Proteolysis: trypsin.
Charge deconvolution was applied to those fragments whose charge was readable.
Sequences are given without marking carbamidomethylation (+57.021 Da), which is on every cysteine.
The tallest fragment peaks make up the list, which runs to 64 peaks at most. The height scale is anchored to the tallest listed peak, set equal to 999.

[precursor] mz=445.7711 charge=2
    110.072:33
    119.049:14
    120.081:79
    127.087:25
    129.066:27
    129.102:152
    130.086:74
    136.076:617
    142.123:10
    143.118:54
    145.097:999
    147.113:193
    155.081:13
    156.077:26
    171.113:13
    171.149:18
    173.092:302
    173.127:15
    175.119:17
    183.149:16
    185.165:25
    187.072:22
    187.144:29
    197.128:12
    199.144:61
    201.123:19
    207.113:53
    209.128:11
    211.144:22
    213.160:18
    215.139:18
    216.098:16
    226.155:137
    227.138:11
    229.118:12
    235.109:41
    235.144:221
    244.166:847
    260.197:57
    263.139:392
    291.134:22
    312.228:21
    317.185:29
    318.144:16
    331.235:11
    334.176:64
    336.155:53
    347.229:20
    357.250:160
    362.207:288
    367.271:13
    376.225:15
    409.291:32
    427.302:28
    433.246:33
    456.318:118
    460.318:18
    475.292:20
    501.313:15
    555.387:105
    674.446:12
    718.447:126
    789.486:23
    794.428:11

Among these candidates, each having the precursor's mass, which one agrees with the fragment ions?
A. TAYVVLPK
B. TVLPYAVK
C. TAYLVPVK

(A)
Ion matches (b and y): 9 for A, 3 for B and 6 for C.

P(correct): 0.99
Peak annotations: y1-H2O 129.10; y1-NH3 130.09; immonium Y 136.08; a2 145.10; y1 147.11; b2-H2O 155.08; internal VV-CO 171.15; b2 173.09; internal LP-CO 183.15; internal VL-CO 185.17; internal VV 199.14; internal AY-CO 207.11; internal LP 211.14; internal VL 213.16; y2-H2O 226.16; y2-NH3 227.14; internal AY 235.11; internal YV-CO 235.14; y2 244.17; internal YV 263.14; internal VVL 312.23; b3-H2O 318.14; internal AYV 334.18; b3 336.16; y3 357.25; internal YVV 362.21; internal AYVV 433.25; y4 456.32; internal YVVL 475.29; y5 555.39; y6 718.45; y7 789.49